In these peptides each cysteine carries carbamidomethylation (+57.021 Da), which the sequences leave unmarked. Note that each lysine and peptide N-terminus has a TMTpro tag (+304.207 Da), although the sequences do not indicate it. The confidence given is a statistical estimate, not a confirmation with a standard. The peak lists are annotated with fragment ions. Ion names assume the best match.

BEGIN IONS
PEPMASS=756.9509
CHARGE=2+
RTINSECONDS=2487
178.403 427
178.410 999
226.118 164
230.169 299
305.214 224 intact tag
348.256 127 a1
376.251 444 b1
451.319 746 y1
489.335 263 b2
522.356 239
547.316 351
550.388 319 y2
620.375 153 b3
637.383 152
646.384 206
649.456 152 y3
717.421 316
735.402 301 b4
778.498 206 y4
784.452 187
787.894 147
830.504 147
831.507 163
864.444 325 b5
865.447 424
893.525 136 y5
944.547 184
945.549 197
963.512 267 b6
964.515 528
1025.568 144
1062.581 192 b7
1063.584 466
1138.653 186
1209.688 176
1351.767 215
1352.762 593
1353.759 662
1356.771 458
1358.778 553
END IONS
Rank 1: ALMDEVVK
ID confidence: 99%
Modified residues: only the fixed ones
Chemical formula: C55[13C]14H119N11[15N]4O19S
Monoisotopic mass: 1511.8878 Da
Mass error: -0.4 ppm
Cleavages seen: 7 of 7
From protein: Phosphoglycerate kinase 1 (PGK1, P00558)
Organism: Homo sapiens
Measured neutral mass: 1511.887 Da
Order taken from the database: none

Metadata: Organism: Homo sapiens. enzyme=trypsin. MS instrument: Orbitrap Fusion Lumos | fragmentation: HCD.